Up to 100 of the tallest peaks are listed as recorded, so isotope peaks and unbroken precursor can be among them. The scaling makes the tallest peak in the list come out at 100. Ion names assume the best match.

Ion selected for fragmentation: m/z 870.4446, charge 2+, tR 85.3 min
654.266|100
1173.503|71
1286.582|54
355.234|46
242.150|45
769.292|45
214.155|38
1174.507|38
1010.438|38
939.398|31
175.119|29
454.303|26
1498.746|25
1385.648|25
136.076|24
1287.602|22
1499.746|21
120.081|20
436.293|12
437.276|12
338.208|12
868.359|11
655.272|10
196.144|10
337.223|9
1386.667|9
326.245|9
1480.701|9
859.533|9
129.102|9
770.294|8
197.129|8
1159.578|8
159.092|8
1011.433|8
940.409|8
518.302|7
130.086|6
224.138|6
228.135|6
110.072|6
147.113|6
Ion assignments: [(175.12, "y1"), (654.27, "y5"), (769.29, "y6"), (868.36, "y7"), (939.40, "y8"), (1010.44, "y9"), (1173.50, "y10"), (1286.58, "y11"), (1385.65, "y12"), (1498.75, "y13"), (242.15, "b2"), (355.23, "b3"), (454.30, "b4"), (224.14, "b2-H2O"), (337.22, "b3-H2O"), (338.21, "b3-NH3"), (436.29, "b4-H2O"), (437.28, "b4-NH3"), (214.16, "a2"), (326.25, "internal-ILV"), (120.08, "imm F"), (136.08, "imm Y"), (655.27, "y5 iso1"), (770.29, "y6 iso1"), (940.41, "y8 iso1"), (1011.43, "y9 iso1"), (1174.51, "y10 iso1"), (1499.75, "y13 iso1")]
Best candidate: QILVIYAAVN(deam)GFC(cam)DR [very high, 99%]
Molecular formula: C78H122N20O23S; Mass error: +2.0 ppm; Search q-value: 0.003; Source protein: ATP synthase subunit alpha (atp1, A0A290WKX1); Residues: 444-458; Residues whose order the peaks leave open: Q1-I2, G11-D14

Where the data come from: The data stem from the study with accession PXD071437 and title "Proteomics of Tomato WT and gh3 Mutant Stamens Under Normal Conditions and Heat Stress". Sampled organism(s): Solanum lycopersicum. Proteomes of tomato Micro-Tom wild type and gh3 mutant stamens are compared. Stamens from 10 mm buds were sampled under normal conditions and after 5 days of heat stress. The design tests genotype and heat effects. Conditions of this sample: strain: Micro-Tom; material: stamens from 10 mm floral buds. The digesting enzyme was trypsin. Instrument | Q Exactive.